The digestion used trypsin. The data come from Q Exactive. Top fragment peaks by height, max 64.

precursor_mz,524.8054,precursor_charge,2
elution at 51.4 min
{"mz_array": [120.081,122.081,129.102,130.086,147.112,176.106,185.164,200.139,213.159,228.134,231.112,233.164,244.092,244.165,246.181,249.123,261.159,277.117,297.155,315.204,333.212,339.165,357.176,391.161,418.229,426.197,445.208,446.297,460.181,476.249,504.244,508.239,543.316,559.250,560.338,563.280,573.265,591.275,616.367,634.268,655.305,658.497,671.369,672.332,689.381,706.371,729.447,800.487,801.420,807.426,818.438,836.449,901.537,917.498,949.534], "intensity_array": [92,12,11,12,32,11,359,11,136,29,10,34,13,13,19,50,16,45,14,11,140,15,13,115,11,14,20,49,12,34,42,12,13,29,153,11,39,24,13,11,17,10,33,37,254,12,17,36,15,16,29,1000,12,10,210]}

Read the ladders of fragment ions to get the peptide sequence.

The neutral mass is 1047.596 Da for the 2+ precursor at m/z 524.8054.

For the y series, read from the C-terminus and start from water plus a proton (19.018):
y1 147.112: +128.094 = K
y2 246.181: +99.069 = V
y3 333.212: +87.031 = S
y4 446.297: +113.085 = L/I
y5 560.338: +114.041 = N
y6 689.381: +129.043 = E
y7 836.449: +147.068 = F
y8 949.534: +113.085 = L/I
The gap from the last y ion to the whole peptide (MH+) is 99.07, which corresponds to V

The matched peptide is VLFENISVK, calculated mass 1047.596 Da. Telling L from I takes more than these masses.

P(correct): 99%
Ion assignments: imm F at 120.081, y1-H2O at 129.102, y1-NH3 at 130.086, y1 at 147.112, a2 at 185.164, internal NI-CO at 200.139, b2 at 213.159, internal NI at 228.134, internal LF-CO at 233.164, internal EN at 244.092, y2 at 246.181, internal FE-CO at 249.123, internal LF at 261.159, internal FE at 277.117, y3-H2O at 315.204, y3 at 333.212, internal ENI-H2O at 339.165, internal ENI at 357.176, internal FEN at 391.161, y4 at 446.297, internal LFEN at 504.244, y5-NH3 at 543.316, y5 at 560.338, y6-H2O at 671.369, y6 at 689.381, y7-H2O at 818.438, y7 at 836.449, y8 at 949.534